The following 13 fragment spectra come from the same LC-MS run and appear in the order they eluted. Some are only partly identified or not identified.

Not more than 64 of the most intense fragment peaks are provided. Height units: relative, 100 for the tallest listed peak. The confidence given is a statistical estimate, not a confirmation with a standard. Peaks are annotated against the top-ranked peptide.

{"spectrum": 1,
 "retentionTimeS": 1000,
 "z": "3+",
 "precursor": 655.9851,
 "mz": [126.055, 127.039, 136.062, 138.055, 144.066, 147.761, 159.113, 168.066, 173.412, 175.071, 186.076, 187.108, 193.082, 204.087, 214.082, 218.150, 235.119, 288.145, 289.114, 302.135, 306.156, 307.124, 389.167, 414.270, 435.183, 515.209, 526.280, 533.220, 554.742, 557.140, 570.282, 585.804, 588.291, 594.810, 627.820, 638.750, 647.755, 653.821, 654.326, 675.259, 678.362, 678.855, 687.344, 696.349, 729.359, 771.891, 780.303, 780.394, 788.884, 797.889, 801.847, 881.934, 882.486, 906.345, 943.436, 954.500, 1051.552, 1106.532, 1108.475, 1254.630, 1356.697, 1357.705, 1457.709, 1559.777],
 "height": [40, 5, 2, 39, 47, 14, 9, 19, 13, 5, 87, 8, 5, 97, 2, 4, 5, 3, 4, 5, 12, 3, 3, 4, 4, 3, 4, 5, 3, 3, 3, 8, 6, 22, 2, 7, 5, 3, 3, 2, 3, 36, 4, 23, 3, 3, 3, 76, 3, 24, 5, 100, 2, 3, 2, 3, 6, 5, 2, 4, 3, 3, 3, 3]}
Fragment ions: y2+ at 218.150 | y3++ at 159.113 | y4+ at 414.270 | y9+ at 954.500 | y10+ at 1051.552 | y10++ at 526.280 | y11++ at 594.810 | b3+ at 306.156 | b9+ at 943.436 | b11++ at 570.282 | y11-H2O++ at 585.804 | b3-H2O+ at 288.145 | HexNAc fragment oxonium at 138.055 | HexNAc fragment oxonium at 144.066 | HexNAc-2H2O oxonium at 168.066 | HexNAc-H2O oxonium at 186.076 | HexNAc oxonium at 204.087 | Y0++ at 678.855 | Y1++ at 780.394 | Y0+ at 1356.697 | Y1+ at 1559.777 | int PH at 235.119 | Y0+ M+1 at 1357.705
Top hit: APHPSHTSQPVAK + O-linked sugar of composition HexNAc3 (+609.238 Da) (site open)
Estimated probability: 0.90

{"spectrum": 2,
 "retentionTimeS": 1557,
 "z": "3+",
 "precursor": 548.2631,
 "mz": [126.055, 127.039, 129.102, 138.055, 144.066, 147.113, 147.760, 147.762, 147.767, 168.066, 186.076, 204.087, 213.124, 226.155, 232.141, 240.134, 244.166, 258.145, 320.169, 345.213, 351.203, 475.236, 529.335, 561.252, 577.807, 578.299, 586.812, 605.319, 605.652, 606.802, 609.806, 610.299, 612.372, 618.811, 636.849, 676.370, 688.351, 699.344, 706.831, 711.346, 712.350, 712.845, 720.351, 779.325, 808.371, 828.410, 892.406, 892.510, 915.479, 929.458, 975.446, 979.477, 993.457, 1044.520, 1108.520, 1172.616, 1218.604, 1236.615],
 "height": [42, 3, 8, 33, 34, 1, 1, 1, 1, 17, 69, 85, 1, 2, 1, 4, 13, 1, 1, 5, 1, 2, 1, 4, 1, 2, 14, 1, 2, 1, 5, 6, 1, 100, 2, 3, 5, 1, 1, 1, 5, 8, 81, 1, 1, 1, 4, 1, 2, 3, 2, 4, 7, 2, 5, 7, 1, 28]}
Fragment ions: y1+ at 147.113 | y2+ at 244.166 | y3+ at 345.213 | y5+ at 529.335 | y6+ at 676.370 | y9+ at 979.477 | y10+ at 1108.520 | b2+ at 258.145 | b5+ at 561.252 | b7+ at 779.325 | b8+ at 892.406 | b9+ at 993.457 | y1-H2O+ at 129.102 | y2-H2O+ at 226.155 | y6-CH4SO+ at 612.372 | y9-CH4SO+ at 915.479 | y10-CH4SO+ at 1044.520 | b2-H2O+ at 240.134 | b8-CH4SO+ at 828.410 | b9-CH4SO+ at 929.458 | b9-H2O+ at 975.446 | HexNAc fragment oxonium at 138.055 | HexNAc fragment oxonium at 144.066 | HexNAc-2H2O oxonium at 168.066 | HexNAc-H2O oxonium at 186.076 | HexNAc oxonium at 204.087 | Y0++ at 618.811 | Y1++ at 720.351 | Y0+ at 1236.615
Top hit: KESTDM(ox)AITPK and O-linked sugar of composition HexNAc2 (+406.159 Da), position not fixed by the fragments
Estimated probability: 0.90

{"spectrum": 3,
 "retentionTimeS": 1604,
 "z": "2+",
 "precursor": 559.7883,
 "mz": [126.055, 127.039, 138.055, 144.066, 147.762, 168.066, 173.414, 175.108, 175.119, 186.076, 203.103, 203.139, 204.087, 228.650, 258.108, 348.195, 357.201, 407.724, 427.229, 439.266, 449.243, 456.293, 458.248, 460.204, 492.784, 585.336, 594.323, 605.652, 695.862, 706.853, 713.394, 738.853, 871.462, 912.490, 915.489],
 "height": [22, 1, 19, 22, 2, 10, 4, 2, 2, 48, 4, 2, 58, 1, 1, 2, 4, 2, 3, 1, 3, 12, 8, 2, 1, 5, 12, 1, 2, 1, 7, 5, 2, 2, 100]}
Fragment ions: y1+ at 175.119 | y4+ at 456.293 | y4++ at 228.650 | y5+ at 585.336 | y6+ at 713.394 | y6++ at 357.201 | y7++ at 407.724 | b2+ at 203.103 | b4+ at 460.204 | y4-NH3+ at 439.266 | y6-H2O++ at 348.195 | a2+ at 175.108 | HexNAc fragment oxonium at 138.055 | HexNAc fragment oxonium at 144.066 | HexNAc-2H2O oxonium at 168.066 | HexNAc-H2O oxonium at 186.076 | HexNAc oxonium at 204.087 | Y0++ at 458.248 | Y0+ at 915.489 | int QE at 258.108
Top hit: TTQEPLAR with O-linked sugar of composition HexNAc1 (+203.079 Da) (unlocalised)
Estimated probability: 0.90

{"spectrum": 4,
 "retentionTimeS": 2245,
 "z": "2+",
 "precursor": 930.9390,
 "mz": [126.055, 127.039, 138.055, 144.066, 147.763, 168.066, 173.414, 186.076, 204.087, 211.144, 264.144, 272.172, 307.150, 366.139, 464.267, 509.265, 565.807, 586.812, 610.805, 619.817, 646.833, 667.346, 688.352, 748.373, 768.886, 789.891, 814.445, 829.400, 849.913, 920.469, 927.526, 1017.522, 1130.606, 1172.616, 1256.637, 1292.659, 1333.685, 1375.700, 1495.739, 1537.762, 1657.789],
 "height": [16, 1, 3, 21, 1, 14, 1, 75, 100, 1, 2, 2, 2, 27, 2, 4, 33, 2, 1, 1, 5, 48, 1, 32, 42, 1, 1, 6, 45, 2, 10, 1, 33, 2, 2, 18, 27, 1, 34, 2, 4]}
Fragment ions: none
Top hit: no peptide assigned

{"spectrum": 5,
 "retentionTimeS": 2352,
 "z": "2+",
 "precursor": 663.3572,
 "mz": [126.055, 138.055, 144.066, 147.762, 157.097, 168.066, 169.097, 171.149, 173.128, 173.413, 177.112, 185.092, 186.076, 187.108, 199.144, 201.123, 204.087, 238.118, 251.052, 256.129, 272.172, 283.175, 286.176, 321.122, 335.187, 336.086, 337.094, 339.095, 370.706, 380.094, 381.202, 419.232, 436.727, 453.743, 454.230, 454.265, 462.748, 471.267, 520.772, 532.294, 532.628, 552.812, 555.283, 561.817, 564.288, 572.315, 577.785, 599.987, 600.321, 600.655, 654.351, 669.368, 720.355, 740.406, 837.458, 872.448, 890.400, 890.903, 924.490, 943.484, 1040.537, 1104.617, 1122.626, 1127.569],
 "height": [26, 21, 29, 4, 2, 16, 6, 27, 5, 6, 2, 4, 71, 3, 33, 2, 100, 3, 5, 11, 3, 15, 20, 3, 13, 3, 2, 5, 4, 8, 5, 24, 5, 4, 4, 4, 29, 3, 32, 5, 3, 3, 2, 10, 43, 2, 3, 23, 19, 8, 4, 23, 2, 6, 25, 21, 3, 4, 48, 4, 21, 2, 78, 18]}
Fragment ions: y2+ at 272.172 | y4+ at 471.267 | y5+ at 572.315 | y6+ at 669.368 | y6++ at 335.187 | y7+ at 740.406 | y7++ at 370.706 | y8+ at 837.458 | y8++ at 419.232 | y9+ at 924.490 | y9++ at 462.748 | b2+ at 199.144 | b3+ at 286.176 | b5+ at 454.265 | y5-NH3+ at 555.283 | y9-H2O++ at 453.743 | y9-NH3++ at 454.230 | a2+ at 171.149 | HexNAc fragment oxonium at 138.055 | HexNAc fragment oxonium at 144.066 | HexNAc-2H2O oxonium at 168.066 | HexNAc-H2O oxonium at 186.076 | HexNAc oxonium at 204.087 | Y0++ at 561.817 | Y0+ at 1122.626 | int SP-CO at 157.097 | int PA at 169.097 | int SP at 185.092 | int VS at 187.108 | int SPA-H2O at 238.118 | int SPA at 256.129
Top hit: VVSPAPTAQPR + O-linked sugar of composition HexNAc1 (+203.079 Da) (site open)
Estimated probability: 0.90

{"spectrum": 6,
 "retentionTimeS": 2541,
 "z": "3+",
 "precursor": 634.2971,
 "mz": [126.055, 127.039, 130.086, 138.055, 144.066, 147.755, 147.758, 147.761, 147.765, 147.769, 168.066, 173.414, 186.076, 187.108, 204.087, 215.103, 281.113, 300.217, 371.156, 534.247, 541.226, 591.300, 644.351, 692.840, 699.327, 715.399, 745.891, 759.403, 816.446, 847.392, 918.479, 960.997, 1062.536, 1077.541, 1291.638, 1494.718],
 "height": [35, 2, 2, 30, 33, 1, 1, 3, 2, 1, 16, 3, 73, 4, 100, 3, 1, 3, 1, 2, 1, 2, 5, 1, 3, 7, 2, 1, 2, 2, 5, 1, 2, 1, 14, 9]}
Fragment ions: none
Top hit: unknown

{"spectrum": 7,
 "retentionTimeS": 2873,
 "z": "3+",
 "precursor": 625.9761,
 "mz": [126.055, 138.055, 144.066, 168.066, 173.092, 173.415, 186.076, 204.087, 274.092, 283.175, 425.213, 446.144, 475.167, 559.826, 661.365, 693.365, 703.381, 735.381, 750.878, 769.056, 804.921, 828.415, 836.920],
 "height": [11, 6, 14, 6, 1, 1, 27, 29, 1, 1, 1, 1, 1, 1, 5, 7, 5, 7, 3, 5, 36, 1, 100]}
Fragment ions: none
Top hit: not identified

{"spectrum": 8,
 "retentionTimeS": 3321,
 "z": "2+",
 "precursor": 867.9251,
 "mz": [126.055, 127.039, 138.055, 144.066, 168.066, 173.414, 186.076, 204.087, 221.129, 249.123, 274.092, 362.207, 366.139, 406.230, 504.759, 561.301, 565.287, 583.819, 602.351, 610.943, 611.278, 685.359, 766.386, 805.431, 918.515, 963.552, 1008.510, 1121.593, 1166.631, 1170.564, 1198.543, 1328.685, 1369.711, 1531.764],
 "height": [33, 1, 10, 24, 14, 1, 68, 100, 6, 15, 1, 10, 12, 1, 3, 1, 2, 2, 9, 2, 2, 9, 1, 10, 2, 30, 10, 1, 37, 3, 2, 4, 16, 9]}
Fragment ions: none
Top hit: unknown

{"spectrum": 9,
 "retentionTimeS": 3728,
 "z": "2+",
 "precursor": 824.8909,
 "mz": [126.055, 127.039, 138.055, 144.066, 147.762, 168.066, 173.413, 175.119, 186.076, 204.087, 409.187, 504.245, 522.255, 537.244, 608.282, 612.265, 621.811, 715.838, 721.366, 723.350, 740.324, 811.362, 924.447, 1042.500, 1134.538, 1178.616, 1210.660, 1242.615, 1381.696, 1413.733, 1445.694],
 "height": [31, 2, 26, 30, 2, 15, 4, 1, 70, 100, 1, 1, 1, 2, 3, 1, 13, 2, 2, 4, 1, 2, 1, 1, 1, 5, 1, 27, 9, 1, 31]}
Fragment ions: y1+ at 175.119 | y3+ at 409.187 | y4+ at 537.244 | y5+ at 608.282 | y6+ at 721.366 | y9+ at 1042.500 | b5+ at 522.255 | b5-H2O+ at 504.245 | HexNAc fragment oxonium at 138.055 | HexNAc fragment oxonium at 144.066 | HexNAc-2H2O oxonium at 168.066 | HexNAc-H2O oxonium at 186.076 | HexNAc oxonium at 204.087 | Y0++ at 621.811 | Y1++ at 723.350 | Y0+ at 1242.615 | Y1+ at 1445.694
Top hit: ISSSFLAQSM(ox)R with O-linked sugar of composition HexNAc2 (+406.159 Da) (unlocalised)
Estimated probability: 0.90

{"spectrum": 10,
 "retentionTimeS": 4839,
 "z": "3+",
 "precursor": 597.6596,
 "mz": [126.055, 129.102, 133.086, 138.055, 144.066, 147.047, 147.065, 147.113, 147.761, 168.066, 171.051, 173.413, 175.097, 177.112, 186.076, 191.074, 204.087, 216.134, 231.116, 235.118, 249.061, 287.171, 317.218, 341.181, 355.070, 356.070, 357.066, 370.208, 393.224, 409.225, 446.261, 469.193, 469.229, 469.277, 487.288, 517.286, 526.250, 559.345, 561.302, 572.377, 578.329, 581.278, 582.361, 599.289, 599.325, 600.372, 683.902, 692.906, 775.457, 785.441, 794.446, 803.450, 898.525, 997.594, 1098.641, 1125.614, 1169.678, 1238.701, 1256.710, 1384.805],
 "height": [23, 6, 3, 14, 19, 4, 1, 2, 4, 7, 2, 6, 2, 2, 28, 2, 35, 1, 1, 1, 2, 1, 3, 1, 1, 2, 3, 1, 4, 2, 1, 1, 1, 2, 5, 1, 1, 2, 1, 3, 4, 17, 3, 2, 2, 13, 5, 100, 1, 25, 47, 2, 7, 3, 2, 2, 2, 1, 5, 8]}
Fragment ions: y1+ at 147.113 | y3+ at 317.218 | y4+ at 446.261 | y5+ at 559.345 | y7+ at 785.441 | y7++ at 393.224 | y8+ at 898.525 | y9+ at 997.594 | y10+ at 1098.641 | y11+ at 1169.678 | y12+ at 1256.710 | b2+ at 216.134 | b3+ at 287.171 | b5+ at 487.288 | b6+ at 600.372 | b11+ at 1125.614 | b12+ at 1238.701 | y1-H2O+ at 129.102 | b4-H2O+ at 370.208 | b5-H2O+ at 469.277 | b6-H2O+ at 582.361 | a6+ at 572.377 | HexNAc fragment oxonium at 138.055 | HexNAc fragment oxonium at 144.066 | HexNAc-2H2O oxonium at 168.066 | HexNAc-H2O oxonium at 186.076 | HexNAc oxonium at 204.087 | Y0++ at 692.906 | Y1++ at 794.446 | Y0+ at 1384.805 | int PEIE at 469.229 | int PEIEG at 526.250
Top hit: KSATVIPEIEGIK, carrying O-linked sugar of composition HexNAc2 (+406.159 Da) at an undetermined site
Estimated probability: 0.90

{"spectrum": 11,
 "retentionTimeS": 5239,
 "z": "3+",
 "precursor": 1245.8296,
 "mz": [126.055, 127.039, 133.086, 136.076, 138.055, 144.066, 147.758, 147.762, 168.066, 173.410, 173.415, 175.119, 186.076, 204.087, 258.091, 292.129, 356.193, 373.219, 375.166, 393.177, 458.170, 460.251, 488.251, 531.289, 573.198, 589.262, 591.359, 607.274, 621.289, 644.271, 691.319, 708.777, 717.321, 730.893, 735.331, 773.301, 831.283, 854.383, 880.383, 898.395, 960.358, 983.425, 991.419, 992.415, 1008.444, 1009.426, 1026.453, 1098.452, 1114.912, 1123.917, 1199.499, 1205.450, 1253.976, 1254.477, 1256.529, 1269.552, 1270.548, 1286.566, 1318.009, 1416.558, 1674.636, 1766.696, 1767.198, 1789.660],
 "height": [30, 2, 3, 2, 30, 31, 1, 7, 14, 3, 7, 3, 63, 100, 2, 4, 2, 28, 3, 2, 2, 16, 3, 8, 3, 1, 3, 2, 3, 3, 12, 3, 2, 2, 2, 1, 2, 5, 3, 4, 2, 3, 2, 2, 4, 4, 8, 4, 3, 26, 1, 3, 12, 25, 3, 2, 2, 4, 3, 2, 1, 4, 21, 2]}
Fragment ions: y1+ at 175.119 | y3+ at 373.219 | y4+ at 460.251 | y5+ at 531.289 | y6+ at 691.319 | y7+ at 854.383 | y8+ at 983.425 | y9+ at 1098.452 | y10+ at 1199.499 | y11+ at 1256.529 | y12+ at 1416.558 | y12++ at 708.777 | y13++ at 773.301 | y14+ at 1674.636 | y15+ at 1789.660 | y19++ at 1123.917 | y20++ at 1205.450 | y21++ at 1253.976 | y22++ at 1318.009 | b2+ at 292.129 | b3+ at 393.177 | b5+ at 621.289 | b6+ at 735.331 | b7+ at 898.395 | b8+ at 1026.453 | b10+ at 1286.566 | y3-NH3+ at 356.193 | y19-H2O++ at 1114.912 | b3-H2O+ at 375.166 | b4-H2O+ at 488.251 | b6-H2O+ at 717.321 | b7-H2O+ at 880.383 | b8-H2O+ at 1008.444 | b8-NH3+ at 1009.426 | b10-NH3+ at 1269.552 | HexNAc fragment oxonium at 138.055 | HexNAc fragment oxonium at 144.066 | HexNAc-2H2O oxonium at 168.066 | HexNAc-H2O oxonium at 186.076 | HexNAc oxonium at 204.087 | Y0++ at 1766.696 | int PC(cam) at 258.091 | int PC(cam)AE at 458.170 | int PC(cam)AED at 573.198 | Imm-Y at 136.076 | y21++ M+1 at 1254.477 | b10-NH3+ M+1 at 1270.548
Top hit: YQTIDNYQPYPC(cam)AEDEEC(cam)GTDEYC(cam)ASPTR + O-linked sugar of composition HexNAc1 (+203.079 Da) (site open)
Estimated probability: 0.90

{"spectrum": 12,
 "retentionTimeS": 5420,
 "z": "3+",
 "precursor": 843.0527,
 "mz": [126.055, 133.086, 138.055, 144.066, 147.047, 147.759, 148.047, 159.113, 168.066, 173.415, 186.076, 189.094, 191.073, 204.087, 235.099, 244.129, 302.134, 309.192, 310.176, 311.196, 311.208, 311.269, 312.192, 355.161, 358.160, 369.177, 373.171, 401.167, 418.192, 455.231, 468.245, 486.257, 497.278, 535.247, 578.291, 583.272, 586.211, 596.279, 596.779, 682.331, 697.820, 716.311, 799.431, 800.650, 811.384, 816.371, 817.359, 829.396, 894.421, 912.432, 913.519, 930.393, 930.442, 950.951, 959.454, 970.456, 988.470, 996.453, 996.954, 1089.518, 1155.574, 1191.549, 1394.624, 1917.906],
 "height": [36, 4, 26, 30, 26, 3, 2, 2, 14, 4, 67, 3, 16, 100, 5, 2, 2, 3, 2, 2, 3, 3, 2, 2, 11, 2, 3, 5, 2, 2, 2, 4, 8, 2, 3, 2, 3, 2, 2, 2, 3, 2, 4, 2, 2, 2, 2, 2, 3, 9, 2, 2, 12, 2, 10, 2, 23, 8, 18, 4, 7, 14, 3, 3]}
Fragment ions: none
Top hit: no reliable match

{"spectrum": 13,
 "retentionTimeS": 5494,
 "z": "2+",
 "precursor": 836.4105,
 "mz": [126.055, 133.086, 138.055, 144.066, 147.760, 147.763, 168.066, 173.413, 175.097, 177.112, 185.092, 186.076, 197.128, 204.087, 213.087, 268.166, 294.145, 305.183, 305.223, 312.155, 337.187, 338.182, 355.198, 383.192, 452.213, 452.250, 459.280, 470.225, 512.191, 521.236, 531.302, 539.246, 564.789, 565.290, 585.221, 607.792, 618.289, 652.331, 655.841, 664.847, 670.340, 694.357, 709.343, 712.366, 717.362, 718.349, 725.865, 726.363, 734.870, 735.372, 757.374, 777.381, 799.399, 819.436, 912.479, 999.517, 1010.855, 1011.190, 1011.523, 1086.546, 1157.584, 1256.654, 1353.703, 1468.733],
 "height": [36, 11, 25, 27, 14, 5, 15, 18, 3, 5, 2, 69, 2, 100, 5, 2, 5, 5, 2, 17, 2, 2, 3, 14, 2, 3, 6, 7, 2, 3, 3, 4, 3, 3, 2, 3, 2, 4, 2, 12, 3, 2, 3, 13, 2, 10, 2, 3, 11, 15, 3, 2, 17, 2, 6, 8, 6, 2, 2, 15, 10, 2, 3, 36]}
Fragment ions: y3+ at 305.183 | y4+ at 452.250 | y6+ at 712.366 | y7+ at 799.399 | y8+ at 912.479 | y9+ at 999.517 | y10+ at 1086.546 | y11+ at 1157.584 | y12+ at 1256.654 | y13+ at 1353.703 | b2+ at 213.087 | b3+ at 312.155 | b4+ at 383.192 | b5+ at 470.225 | b7+ at 670.340 | b8+ at 757.374 | y6-H2O+ at 694.357 | b3-H2O+ at 294.145 | b5-H2O+ at 452.213 | b6-H2O+ at 539.246 | b7-H2O+ at 652.331 | a2+ at 185.092 | a4+ at 355.198 | HexNAc fragment oxonium at 138.055 | HexNAc fragment oxonium at 144.066 | HexNAc-2H2O oxonium at 168.066 | HexNAc-H2O oxonium at 186.076 | HexNAc oxonium at 204.087 | Y0++ at 734.870 | Y0+ at 1468.733 | int PV at 197.128 | int PVA at 268.166 | Y0++ M+1 at 735.372
Top hit: DPVASSLSPYFGTK + O-linked sugar of composition HexNAc1 (+203.079 Da) (site open)
Estimated probability: 0.90

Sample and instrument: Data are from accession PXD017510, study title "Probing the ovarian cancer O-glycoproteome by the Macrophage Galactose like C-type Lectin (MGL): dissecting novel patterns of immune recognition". The sample originates from Homo sapiens. Conditions of this sample: strain: OVCAR-3; material: secretome (conditioned culture medium); genotype: COSMC knockout (SimpleCell); medium: RPMI 1640 with 10% fetal calf serum; health: ovarian cancer; extract: VVA lectin weak affinity chromatography Tn-glycopeptide enrichment. Protein digestion was performed with trypsin. Fragmentation was carried out by HCD, with Orbitrap Fusion as the instrument.